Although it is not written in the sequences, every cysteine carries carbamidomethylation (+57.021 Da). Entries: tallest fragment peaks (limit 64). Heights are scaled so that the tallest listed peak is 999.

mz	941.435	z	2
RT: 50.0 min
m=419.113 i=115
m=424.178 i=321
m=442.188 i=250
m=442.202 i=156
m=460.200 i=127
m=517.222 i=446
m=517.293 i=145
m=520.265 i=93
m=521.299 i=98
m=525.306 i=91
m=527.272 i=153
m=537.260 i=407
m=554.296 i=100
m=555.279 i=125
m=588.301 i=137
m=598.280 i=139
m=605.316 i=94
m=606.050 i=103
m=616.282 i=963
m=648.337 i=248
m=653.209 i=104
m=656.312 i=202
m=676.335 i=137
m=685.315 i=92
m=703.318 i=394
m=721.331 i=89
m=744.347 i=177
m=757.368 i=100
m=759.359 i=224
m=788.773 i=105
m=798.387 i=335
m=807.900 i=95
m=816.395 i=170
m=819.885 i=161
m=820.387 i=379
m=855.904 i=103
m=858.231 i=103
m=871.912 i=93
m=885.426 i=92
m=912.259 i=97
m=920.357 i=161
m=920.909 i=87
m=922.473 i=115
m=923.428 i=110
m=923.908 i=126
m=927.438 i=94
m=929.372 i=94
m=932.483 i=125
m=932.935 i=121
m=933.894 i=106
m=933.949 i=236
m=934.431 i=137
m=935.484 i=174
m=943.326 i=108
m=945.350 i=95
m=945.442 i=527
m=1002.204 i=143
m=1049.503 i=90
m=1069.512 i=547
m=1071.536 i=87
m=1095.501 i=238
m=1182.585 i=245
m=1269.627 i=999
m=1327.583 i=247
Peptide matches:
  ENPTLTMCSTVMEQIK (confidence 0.99)
Modifications: only the fixed ones
Elemental formula: C77H132N20O28S3
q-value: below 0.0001
Measured neutral mass: 1880.855 Da
Residues whose order the peaks leave open: E1-N2, P3-T4, S9-V11, E13-K16
Ion assignments: b5-H2O at 537.260; b4-H2O at 424.178; b4 at 442.188; y5 at 648.337; y11 at 1327.583; y9 at 1095.501; b6 at 656.312; y8 at 935.484; y14++ at 819.885; y4 at 517.293; b5 at 555.279; prec-NH3++ at 932.935; b8-H2O at 929.372

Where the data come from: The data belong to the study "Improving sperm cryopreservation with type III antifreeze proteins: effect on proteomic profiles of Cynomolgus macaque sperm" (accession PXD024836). Recorded for this sample: organism: Macaca fascicularis; material: sperm. Proteolytic enzyme: trypsin. Measurements were performed with timsTOF Pro as the instrument.